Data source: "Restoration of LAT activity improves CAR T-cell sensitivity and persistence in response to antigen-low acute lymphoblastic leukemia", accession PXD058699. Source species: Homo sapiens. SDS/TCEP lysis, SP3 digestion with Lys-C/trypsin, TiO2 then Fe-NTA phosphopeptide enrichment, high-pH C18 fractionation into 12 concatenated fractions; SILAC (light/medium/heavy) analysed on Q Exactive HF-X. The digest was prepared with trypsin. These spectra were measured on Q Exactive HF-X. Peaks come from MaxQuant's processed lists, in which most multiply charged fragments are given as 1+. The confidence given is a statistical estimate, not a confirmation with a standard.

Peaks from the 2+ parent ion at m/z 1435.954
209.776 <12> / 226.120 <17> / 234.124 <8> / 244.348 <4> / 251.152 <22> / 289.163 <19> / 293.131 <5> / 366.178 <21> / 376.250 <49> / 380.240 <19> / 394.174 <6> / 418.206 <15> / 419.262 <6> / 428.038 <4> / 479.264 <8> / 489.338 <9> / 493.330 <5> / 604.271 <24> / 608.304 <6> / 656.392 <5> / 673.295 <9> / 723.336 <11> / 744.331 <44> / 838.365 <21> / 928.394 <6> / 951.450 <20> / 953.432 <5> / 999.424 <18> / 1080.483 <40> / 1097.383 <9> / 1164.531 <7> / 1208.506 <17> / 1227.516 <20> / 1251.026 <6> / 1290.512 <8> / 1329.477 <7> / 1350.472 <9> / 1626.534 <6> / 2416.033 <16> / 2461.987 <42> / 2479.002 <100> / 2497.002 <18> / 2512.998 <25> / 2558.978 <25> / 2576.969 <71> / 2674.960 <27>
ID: IHDLEDDLEM[+15.9949]S[+79.9663]S[+79.9663]DAS[+79.9663]DAS[+79.9663]GEEGGR
Confidence in the match: very likely
Modified residues: oxidation on M10, phosphorylation on S11, phosphorylation on S12, phosphorylation on S15 and phosphorylation on S18
Chemical formula: C99H159N29O60P4S
Share of listed intensity explained: 34%
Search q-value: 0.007
Protein match: General transcription factor IIF subunit 1 (GTF2F1, P35269)
Location: 207-230
Species: Homo sapiens
Precursor neutral mass: 2869.893 Da
Stretches of unproven order: I1-H2, S11-S18, G19-E20, G22-R24
Marked peaks: b2 = 251.15 | y3 = 289.16 | b3 = 366.18 | y4 = 418.21 | b4 = 479.26 | y6 = 604.27 | b5 = 608.30 | y7-H3PO4 = 673.30 | b6 = 723.34 | y8-H3PO4 = 744.33 | b7 = 838.37 | b8 = 951.45 | b9 = 1080.48 | y11-H3PO4 = 1097.38 | b10 = 1227.52